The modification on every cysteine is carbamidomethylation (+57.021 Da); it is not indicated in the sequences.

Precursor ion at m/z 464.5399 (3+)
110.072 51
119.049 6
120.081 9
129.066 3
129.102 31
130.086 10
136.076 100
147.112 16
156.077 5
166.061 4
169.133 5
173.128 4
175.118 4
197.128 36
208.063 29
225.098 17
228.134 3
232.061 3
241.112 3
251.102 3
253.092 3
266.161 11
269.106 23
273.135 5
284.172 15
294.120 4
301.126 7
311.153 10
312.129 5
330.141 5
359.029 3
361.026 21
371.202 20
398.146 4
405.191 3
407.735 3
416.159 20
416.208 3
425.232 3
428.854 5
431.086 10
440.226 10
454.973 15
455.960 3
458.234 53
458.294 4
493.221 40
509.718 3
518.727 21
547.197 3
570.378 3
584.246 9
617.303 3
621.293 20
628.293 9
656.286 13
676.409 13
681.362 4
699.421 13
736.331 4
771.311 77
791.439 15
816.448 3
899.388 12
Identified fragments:
ion	m/z
y1	147.11
y2	284.17
y3	371.20
y4	458.23
y5	621.29
y5(2+)	311.15
y6	736.33
y7	899.39
y8(2+)	518.73
y9(2+)	584.25
b4	493.22
b5	656.29
b6	771.31
y1-H2O	129.10
y1-NH3	130.09
y2-H2O	266.16
y4-H2O	440.23
y8-H2O(2+)	509.72
a2	197.13
a5	628.29
SH internal	225.10
MH-CO internal	241.11
YS internal	251.10
MH internal	269.11
HY-CO internal	273.14
SSH-H2O internal	294.12
HY internal	301.13
SSH internal	312.13
HYD internal	416.16
MHYD internal	547.20
imm. H	110.07
imm. Y	136.08
Proposed peptide: (pyro)-QLMHYDYSSHK
Conf.: secure
Lower-ranked matches: none
Monoisotopic mass: 1390.5976 Da; Precursor mass error: +0.2 ppm; Share of listed intensity explained: 75%; Protein: Alpha-N-acetylneuraminate alpha-2,8-sialyltransferase ST8SIA3 (ST8SIA3, O43173); Taxon: Homo sapiens; Precursor neutral mass: 1390.598 Da; Order not shown by the fragments: Q1-L2

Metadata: Organism of origin: Homo sapiens. Fragmented using HCD.